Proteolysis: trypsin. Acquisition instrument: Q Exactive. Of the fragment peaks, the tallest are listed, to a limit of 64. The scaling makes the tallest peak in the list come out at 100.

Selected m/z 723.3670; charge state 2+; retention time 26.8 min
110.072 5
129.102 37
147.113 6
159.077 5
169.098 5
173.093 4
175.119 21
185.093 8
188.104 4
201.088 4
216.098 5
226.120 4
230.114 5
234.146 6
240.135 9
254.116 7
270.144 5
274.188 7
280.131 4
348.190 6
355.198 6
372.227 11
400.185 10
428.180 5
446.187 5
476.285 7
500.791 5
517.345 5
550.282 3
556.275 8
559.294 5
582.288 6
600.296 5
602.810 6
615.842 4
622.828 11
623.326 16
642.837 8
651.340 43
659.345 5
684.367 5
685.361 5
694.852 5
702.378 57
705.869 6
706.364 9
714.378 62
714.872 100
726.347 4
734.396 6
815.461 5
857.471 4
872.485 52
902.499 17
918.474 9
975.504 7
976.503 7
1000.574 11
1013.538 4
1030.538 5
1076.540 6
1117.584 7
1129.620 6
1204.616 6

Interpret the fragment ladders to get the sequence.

Precursor at m/z 723.3670 and 2+, hence neutral mass 1444.719 Da.

y ladder as read from the C-terminus, with water plus a proton (19.018) as the base:
y1 147.113: +128.095 = K
y2 234.146: +87.033 = S
y3 348.190: +114.044 = N
y4 476.285: +128.095 = K
y6 702.378: +226.093 = tentatively E + P, order unknown
y7 815.461: +113.083 = L/I
y8 902.499: +87.038 = S
y9 1030.538: +128.039 = Q
y10 1117.584: +87.046 = S
y11 1204.616: +87.032 = S
Last y ion to MH+: 241.11 = a stretch that the mass alone does not identify

From these steps alone: {241.11}SSQSL{226.093}KNSK. Mass does not tell L from I, so L stands for either.

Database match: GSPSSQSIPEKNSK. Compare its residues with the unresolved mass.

Gap 241.11 -> GSP (241.106)
Gap 226.093 -> PE (226.095)
Its calculated mass is 1444.716 Da, and the precursor gives 1444.719.

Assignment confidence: confident, 99%
What each peak is: 129.102 y(1)-H2O, 147.113 y(1), 234.146 y(2), 348.190 y(3), 355.198 internal PEK, 400.185 internal PSSQ, 476.285 y(4), 550.282 y(10)-H2O++, 556.275 internal PEKNS, 559.294 y(10)++, 600.296 internal PSSQSI, 602.810 y(11)++, 642.837 y(12)-NH3++, 651.340 y(12)++, 684.367 y(6)-H2O, 685.361 y(6)-NH3, 694.852 y(13)++, 702.378 y(6), 726.347 b(8)-H2O, 815.461 y(7), 902.499 y(8), 1013.538 y(9)-NH3, 1030.538 y(9), 1117.584 y(10), 1204.616 y(11)
Likely co-fragmented peptide: QSTEKPEETLKR (2+), giving 175.119 y(1), 216.098 b(2), 446.187 b(4), 517.345 y(4), 872.485 y(7), 1000.574 y(8), 1129.620 y(9)